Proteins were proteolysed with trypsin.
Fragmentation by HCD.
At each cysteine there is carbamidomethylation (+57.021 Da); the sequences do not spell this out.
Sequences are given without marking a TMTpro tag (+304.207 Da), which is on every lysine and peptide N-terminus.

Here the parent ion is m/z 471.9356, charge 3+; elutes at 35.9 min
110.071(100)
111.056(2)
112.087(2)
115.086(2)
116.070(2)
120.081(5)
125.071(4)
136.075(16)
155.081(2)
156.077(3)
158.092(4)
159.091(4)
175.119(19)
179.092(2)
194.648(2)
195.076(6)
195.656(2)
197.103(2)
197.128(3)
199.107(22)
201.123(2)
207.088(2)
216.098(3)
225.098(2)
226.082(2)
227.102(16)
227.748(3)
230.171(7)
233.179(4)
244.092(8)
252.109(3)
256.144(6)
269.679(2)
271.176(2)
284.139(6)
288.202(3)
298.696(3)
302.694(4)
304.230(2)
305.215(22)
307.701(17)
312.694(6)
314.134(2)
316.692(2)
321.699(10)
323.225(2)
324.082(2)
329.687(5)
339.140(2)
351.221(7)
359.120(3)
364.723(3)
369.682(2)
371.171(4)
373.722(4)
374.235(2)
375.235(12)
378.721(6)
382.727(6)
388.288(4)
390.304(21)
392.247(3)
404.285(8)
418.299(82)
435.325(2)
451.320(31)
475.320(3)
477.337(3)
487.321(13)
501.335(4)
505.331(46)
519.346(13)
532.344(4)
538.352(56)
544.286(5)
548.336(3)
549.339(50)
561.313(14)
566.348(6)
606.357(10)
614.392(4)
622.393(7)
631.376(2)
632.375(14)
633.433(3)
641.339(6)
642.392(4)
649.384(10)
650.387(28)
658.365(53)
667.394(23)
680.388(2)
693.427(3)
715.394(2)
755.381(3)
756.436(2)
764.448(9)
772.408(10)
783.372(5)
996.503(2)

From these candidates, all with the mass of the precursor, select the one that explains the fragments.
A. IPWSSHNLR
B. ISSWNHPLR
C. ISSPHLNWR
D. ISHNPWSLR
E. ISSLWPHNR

Answer: D (ISHNPWSLR). Matched b and y fragment ions: 4 for A, 5 for B, 4 for C, 14 for D and 4 for E.

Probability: 99%
What each peak is:
- H immonium, 110.071
- R-NH3 immonium, 112.087
- y1-NH3, 158.092
- W immonium, 159.091
- y1, 175.119
- int. SH-CO, 197.103
- int. SL, 201.123
- int. SH-H2O, 207.088
- int. SH, 225.098
- int. HN, 252.109
- int. PW-CO, 256.144
- y2-NH3, 271.176
- int. PW, 284.139
- y2, 288.202
- intact tag, 305.215
- b3-H2O^2, 312.694
- b3^2, 321.699
- y5^2, 329.687
- int. SHN, 339.140
- int. PWS, 371.171
- y3, 375.235
- b4^2, 378.721
- a1, 390.304
- b1, 418.299
- a2, 477.337
- b2-H2O, 487.321
- b2, 505.331
- y4-NH3, 544.286
- y4, 561.313
- a3, 614.392
- y5-NH3, 641.339
- b3, 642.392
- y5, 658.365
- y6-NH3, 755.381
- b4, 756.436
- y6, 772.408
- y8, 996.503